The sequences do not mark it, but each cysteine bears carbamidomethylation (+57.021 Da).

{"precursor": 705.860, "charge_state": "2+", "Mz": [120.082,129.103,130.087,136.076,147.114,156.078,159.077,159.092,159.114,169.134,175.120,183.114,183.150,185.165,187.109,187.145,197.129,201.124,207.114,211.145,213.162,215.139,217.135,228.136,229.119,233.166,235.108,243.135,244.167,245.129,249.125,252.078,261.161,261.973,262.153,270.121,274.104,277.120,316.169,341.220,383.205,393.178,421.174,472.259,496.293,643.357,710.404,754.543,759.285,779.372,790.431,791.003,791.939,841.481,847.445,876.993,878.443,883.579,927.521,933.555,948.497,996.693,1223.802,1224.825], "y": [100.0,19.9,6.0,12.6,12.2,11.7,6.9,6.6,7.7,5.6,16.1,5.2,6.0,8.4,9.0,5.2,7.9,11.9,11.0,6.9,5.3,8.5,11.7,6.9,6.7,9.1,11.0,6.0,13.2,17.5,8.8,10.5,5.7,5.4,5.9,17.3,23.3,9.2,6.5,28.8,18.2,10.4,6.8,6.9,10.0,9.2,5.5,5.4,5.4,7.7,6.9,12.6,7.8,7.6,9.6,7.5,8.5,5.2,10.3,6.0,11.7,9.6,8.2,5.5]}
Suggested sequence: VSFETGFFLLGGH
Probability correct: 0.99
Mods: none | Formula: C68H95N15O18 | Theoretical neutral mass: 1409.6980 Da | Intensity explained: 36% | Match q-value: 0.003 | Observed mass: 1409.705 Da | Cleavage: one end was not made by the enzyme | Order not fixed by the main ion series: V1-S2, F3-E4
Explained peaks:
immonium F 120.08
y1 156.08
a2 159.11
b2 187.11
internal-LGG 228.14
y3 270.12
b3-18 316.17
internal-LLGG 341.22
y4 383.21
y5 496.29
y6 643.36
y7 790.43
y8 847.45
y9 948.50

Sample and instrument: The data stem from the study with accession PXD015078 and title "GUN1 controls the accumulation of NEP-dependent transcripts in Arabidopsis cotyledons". Sample: Arabidopsis thaliana. Recorded for this sample: strain: Col-0; genotype: wild type; material: seedlings (cotyledons); treatment: lincomycin; time: 6 days after sowing; extract: soluble protein fraction. Proteins were digested with trypsin. Recorded on Q Exactive.